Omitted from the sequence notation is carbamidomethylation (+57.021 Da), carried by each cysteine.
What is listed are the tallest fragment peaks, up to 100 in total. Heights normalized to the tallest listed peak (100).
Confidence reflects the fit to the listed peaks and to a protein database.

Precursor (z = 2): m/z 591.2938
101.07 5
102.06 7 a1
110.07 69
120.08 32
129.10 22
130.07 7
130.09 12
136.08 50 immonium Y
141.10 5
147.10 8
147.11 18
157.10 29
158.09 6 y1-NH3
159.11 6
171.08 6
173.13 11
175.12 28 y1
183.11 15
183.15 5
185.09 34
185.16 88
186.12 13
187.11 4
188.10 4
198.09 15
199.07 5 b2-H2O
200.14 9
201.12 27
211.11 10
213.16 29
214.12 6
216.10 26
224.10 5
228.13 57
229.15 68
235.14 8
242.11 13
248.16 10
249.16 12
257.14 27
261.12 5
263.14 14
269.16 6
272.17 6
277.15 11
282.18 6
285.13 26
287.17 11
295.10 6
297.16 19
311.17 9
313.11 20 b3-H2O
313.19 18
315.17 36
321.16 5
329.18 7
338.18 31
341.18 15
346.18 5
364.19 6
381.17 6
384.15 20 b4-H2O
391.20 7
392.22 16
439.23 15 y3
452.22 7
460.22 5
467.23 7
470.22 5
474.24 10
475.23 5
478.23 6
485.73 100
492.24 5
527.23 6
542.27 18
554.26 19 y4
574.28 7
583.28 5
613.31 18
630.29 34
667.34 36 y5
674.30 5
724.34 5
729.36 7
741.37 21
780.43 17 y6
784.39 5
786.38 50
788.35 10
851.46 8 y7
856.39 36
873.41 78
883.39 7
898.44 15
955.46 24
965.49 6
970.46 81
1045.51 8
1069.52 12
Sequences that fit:
1) ESNALLDYTR: 90%
Monoisotopic mass: 1180.5724 Da | Backbone bonds with an ion: 6 of 9 | Precursor neutral mass: 1180.573 Da | Residues whose order the peaks leave open: E1-N3, Y8-T9
Further peaks fit a co-eluting peptide: VLPSGVYEYR (2+), giving 213.16: b2, 338.18: y2, 467.23: y3, 630.29: y4, 729.36: y5, 786.38: y6, 873.41: y7, 970.46: y8

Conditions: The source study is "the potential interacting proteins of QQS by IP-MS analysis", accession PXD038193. Taxon: Arabidopsis thaliana. Sample details: material: anthers; time: flower stage 12-15; genotype: QQS overexpression (35S:QQS-GFP); extract: anti-GFP immunoprecipitation. The protease used was trypsin. Tandem mass spectra were obtained on LTQ by means of HCD fragmentation.